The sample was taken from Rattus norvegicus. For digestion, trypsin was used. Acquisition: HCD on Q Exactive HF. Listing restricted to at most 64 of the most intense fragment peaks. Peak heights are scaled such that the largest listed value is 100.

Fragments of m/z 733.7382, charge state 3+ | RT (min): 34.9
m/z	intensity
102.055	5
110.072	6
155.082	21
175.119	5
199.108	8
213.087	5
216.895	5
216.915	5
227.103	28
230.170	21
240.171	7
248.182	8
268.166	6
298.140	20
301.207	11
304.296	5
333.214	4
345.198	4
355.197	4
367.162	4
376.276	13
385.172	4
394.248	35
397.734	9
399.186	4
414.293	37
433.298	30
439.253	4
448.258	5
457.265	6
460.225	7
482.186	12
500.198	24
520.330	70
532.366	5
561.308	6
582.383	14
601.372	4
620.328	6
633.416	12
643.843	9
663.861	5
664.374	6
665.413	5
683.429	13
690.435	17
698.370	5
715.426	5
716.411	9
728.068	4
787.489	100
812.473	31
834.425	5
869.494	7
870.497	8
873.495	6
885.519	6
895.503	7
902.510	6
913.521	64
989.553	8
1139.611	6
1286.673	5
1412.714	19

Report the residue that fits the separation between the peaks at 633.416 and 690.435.
Peak-to-peak difference 57.019; matches glycine (G), residue mass 57.021.

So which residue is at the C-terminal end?
Residue: lysine (K).

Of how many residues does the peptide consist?
Residues: 18.

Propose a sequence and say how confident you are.
(+229.16)-ALPATETPEASDPGISGK(+229.16) [near certain]

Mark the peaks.
376.276 y1; 433.298 y2; 520.330 y3; 633.416 y4; 690.435 y5; 787.489 y6; 394.248 y6++; 902.510 y7; 989.553 y8; 1286.673 y11; 643.843 y11++; 301.207 b1; 414.293 b2; 582.383 b4; 683.429 b5; 812.473 b6; 913.521 b7; 1139.611 b9; 1412.714 b12; 665.413 b5-H2O; 895.503 b7-H2O; 728.068 precursor-NH3+++; 155.082 int. PG; 199.108 int. TP; 213.087 int. DP; 227.103 int. PE; 268.166 int. PGI; 298.140 int. PEA; 355.197 int. PGIS; 385.172 int. PEAS; 399.186 int. PATE; 500.198 int. PEASD; 102.055 imm(E); 230.170 whole tag

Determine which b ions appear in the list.
b1, b2, b4, b5, b6, b7, b9 and b12.

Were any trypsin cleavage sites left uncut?
No.

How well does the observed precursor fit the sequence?
That is an error of +4.2 ppm, since the calculated m/z is 733.7352.

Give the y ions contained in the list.
y1, y2, y3, y4, y5, y6, y7, y8 and y11.